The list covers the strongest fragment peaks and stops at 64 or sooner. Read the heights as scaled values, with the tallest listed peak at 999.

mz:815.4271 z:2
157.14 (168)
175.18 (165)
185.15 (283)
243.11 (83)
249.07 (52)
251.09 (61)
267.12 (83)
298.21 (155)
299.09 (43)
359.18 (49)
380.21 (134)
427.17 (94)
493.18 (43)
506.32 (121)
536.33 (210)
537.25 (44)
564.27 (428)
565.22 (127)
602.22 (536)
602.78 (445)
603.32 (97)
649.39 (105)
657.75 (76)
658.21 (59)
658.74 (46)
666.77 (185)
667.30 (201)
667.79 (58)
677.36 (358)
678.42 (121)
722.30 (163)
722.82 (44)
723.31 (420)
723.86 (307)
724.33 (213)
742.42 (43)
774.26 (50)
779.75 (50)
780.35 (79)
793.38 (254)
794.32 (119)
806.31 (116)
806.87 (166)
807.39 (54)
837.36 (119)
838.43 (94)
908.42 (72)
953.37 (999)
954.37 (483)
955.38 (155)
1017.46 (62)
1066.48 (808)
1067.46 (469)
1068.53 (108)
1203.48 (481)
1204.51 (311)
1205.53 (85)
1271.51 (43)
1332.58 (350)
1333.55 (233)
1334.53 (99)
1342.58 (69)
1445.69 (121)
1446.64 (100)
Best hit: AIIEHLC[Carbamidomethyl]ASEFALR
Confidence: 0.99
Chemical formula: C72H116N20O21S; Theoretical neutral mass: 1628.8345 Da; Backbone bonds with an ion: 12 of 13; Organism: Mus musculus; Precursor neutral mass: 1628.840 Da; Cleavage: one end was not made by the enzyme; Residues the ladder does not order: S9-E10
Peak annotations:
157.14 (168) [a2 or y1-H2O]
175.18 (165) [y1]
185.15 (283) [b2]
243.11 (83) [unassigned]
249.07 (52) [unassigned]
251.09 (61) [unassigned]
267.12 (83) [unassigned]
298.21 (155) [b3]
299.09 (43) [unassigned]
359.18 (49) [y3]
380.21 (134) [unassigned]
427.17 (94) [b4]
493.18 (43) [unassigned]
506.32 (121) [y4]
536.33 (210) [a5]
537.25 (44) [unassigned]
564.27 (428) [b5]
565.22 (127) [b5 isotope]
602.22 (536) [y10++]
602.78 (445) [unassigned]
603.32 (97) [unassigned]
649.39 (105) [a6]
657.75 (76) [y11-H2O++]
658.21 (59) [unassigned]
658.74 (46) [unassigned]
666.77 (185) [unassigned]
667.30 (201) [y11++]
667.79 (58) [unassigned]
677.36 (358) [b6]
678.42 (121) [b6 isotope]
722.30 (163) [y6]
722.82 (44) [unassigned]
723.31 (420) [y12++]
723.86 (307) [unassigned]
724.33 (213) [unassigned]
742.42 (43) [unassigned]
774.26 (50) [unassigned]
779.75 (50) [unassigned]
780.35 (79) [y13++]
793.38 (254) [y7]
794.32 (119) [y7 isotope]
806.31 (116) [precursor-H2O++]
806.87 (166) [unassigned]
807.39 (54) [unassigned]
837.36 (119) [b7]
838.43 (94) [unassigned]
908.42 (72) [b8]
953.37 (999) [y8]
954.37 (483) [y8 isotope]
955.38 (155) [unassigned]
1017.46 (62) [unassigned]
1066.48 (808) [y9]
1067.46 (469) [y9 isotope]
1068.53 (108) [unassigned]
1203.48 (481) [y10]
1204.51 (311) [y10 isotope]
1205.53 (85) [unassigned]
1271.51 (43) [b11]
1332.58 (350) [y11]
1333.55 (233) [y11 isotope]
1334.53 (99) [unassigned]
1342.58 (69) [b12]
1445.69 (121) [y12]
1446.64 (100) [y12 isotope]

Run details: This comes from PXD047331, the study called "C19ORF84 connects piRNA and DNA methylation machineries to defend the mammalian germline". The sample under study is from Mus musculus. Proteins were proteolysed with trypsin. Instrument = Orbitrap Fusion Lumos; fragmentation = HCD. MS2 resolution: low (0.5 m/z tolerance).